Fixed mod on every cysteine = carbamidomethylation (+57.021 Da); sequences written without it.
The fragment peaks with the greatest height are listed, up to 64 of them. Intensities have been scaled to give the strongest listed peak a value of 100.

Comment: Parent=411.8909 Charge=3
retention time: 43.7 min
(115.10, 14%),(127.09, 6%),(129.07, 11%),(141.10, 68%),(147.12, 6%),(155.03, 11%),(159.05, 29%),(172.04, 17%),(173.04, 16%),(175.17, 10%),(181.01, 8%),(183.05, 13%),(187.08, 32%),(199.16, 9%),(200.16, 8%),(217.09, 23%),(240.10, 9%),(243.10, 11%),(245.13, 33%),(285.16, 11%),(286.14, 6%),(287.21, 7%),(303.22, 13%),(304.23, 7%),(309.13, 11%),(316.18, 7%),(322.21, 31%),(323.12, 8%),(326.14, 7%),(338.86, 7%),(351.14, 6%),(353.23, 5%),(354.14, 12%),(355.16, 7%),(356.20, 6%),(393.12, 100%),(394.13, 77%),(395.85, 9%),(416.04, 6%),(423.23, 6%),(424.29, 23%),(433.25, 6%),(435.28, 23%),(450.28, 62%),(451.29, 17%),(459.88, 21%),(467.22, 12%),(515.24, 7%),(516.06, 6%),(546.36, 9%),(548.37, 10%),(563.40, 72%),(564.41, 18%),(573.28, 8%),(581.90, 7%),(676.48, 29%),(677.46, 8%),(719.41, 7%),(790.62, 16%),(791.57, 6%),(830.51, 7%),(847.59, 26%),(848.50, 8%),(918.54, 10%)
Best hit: ADEAGNLIFRK (firm, 99%)
Modifications: none | Molecular formula: C54H88N16O17 | Mass error: -0.4 ppm | Backbone bonds with an ion: 10 of 10
Fragment matches:
(115.10, 14%) (?),(127.09, 6%) (?),(129.07, 11%) (y1-18),(141.10, 68%) (?),(147.12, 6%) (y1),(155.03, 11%) (?),(159.05, 29%) (a2),(172.04, 17%) (?),(173.04, 16%) (?),(175.17, 10%) (?),(181.01, 8%) (?),(183.05, 13%) (?),(187.08, 32%) (b2),(199.16, 9%) (?),(200.16, 8%) (?),(217.09, 23%) (?),(240.10, 9%) (?),(243.10, 11%) (?),(245.13, 33%) (?),(285.16, 11%) (y2-18),(286.14, 6%) (?),(287.21, 7%) (?),(303.22, 13%) (y2),(304.23, 7%) (?),(309.13, 11%) (?),(316.18, 7%) (b3),(322.21, 31%) (?),(323.12, 8%) (?),(326.14, 7%) (?),(338.86, 7%) (y5(2+)),(351.14, 6%) (?),(353.23, 5%) (?),(354.14, 12%) (?),(355.16, 7%) (?),(356.20, 6%) (?),(393.12, 100%) (b8(2+)),(394.13, 77%) (?),(395.85, 9%) (y6(2+)),(416.04, 6%) (?),(423.23, 6%) (?),(424.29, 23%) (y7(2+)),(433.25, 6%) (y3-17),(435.28, 23%) (?),(450.28, 62%) (y3),(451.29, 17%) (y3 M+1),(459.88, 21%) (y8(2+)),(467.22, 12%) (?),(515.24, 7%) (?),(516.06, 6%) (?),(546.36, 9%) (y4-17),(548.37, 10%) (?),(563.40, 72%) (y4),(564.41, 18%) (y4 M+1),(573.28, 8%) (?),(581.90, 7%) (y10(2+)),(676.48, 29%) (y5),(677.46, 8%) (y5 M+1),(719.41, 7%) (?),(790.62, 16%) (y6),(791.57, 6%) (y6 M+1),(830.51, 7%) (y7-17),(847.59, 26%) (y7),(848.50, 8%) (y7 M+1),(918.54, 10%) (y8)

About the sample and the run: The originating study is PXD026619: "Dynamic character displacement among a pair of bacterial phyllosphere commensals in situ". Species listed for the study: Rhizobium sp. Leaf68 and Sphingomonas sp. Leaf257. The proteins had been digested by trypsin. MS2 spectra: HCD, acquired on Orbitrap Fusion. Fragment tolerance: 0.5 m/z.